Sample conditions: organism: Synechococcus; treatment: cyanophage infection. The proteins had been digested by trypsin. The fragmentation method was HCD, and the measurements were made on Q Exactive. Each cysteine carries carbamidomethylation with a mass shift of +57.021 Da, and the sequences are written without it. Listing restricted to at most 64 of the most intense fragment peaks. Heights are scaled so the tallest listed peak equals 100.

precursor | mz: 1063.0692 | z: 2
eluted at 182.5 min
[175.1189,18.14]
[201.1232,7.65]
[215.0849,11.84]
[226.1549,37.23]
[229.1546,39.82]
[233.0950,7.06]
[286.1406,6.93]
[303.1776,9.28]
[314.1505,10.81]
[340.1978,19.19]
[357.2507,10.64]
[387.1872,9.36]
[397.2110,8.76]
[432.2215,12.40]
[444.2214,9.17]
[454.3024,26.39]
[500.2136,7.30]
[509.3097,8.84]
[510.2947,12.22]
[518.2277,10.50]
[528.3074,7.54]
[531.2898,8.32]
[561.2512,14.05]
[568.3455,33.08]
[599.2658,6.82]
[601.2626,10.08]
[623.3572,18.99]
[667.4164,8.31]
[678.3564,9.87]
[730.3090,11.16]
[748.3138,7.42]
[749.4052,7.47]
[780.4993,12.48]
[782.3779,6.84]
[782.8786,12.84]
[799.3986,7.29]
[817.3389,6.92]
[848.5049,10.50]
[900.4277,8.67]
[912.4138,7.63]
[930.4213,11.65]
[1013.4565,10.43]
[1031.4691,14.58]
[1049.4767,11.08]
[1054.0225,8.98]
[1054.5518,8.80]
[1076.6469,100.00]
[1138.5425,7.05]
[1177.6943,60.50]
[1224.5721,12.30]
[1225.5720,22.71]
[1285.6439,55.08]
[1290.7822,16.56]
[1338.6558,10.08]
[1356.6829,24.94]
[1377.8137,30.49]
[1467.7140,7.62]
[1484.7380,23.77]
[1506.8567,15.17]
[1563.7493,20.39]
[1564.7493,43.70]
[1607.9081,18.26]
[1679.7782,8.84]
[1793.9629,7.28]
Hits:
1) MTVGETESLTPAQLVNPKPL: near certain
PTMs: none; Formula: C93H157N23O31S; Precursor mass error: +4.8 ppm; Matched intensity: 57%; Order not shown by the fragments: M1-T2, G4-E5, P11-Q13, P19-L20
Marked peaks: 201.1232 [internal TV]; 215.0849 [b2-18]; 226.1549 [internal PK]; 229.1546 [y2]; 233.0950 [b2]; 286.1406 [internal VGE]; 314.1505 [b3-18]; 340.1978 [internal NPK]; 357.2507 [y3]; 387.1872 [internal TVGE]; 454.3024 [y4]; 500.2136 [b5-18]; 509.3097 [internal PAQLV]; 518.2277 [b5]; 568.3455 [y5]; 601.2626 [b6-18]; 667.4164 [y6]; 730.3090 [b7-18]; 748.3138 [b7]; 780.4993 [y7]; 817.3389 [b8-18]; 930.4213 [b9-18]; 1031.4691 [b10-18]; 1049.4767 [b10]; 1054.5518 [precursor-17(2+)]; 1076.6469 [y10]; 1177.6943 [y11]; 1290.7822 [y12]; 1377.8137 [y13]; 1506.8567 [y14]; 1607.9081 [y15]; 1793.9629 [y17]